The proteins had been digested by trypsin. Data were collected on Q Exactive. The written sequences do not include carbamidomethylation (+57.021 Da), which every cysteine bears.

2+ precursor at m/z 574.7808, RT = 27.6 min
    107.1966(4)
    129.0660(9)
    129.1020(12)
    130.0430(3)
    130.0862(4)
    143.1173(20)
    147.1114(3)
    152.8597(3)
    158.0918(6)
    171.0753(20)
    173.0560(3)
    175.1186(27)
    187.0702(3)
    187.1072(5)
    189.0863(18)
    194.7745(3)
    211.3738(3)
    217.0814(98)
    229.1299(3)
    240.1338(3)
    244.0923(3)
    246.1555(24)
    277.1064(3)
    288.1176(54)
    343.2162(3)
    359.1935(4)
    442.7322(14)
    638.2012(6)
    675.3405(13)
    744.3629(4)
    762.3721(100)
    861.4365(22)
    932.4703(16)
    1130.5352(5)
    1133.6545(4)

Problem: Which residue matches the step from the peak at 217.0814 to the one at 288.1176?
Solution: Here the gap is 71.0362, a match for alanine (A) with its residue mass of 71.0371.

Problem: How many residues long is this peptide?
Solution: 11 residues.

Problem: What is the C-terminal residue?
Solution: R = arginine.

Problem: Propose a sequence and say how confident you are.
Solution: TDAVSVSNEAR [0.99]

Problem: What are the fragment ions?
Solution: 762.3721 is y7; 217.0814 is b2; 288.1176 is b3; 175.1186 is y1; 246.1555 is y2; 861.4365 is y8; 189.0863 is a2; 932.4703 is y9; 675.3405 is y6; 158.0918 is y1-NH3; 187.1072 is internal VS; 744.3629 is y7-H2O; 244.0923 is internal NE; 187.0702 is internal DA; 229.1299 is y2-NH3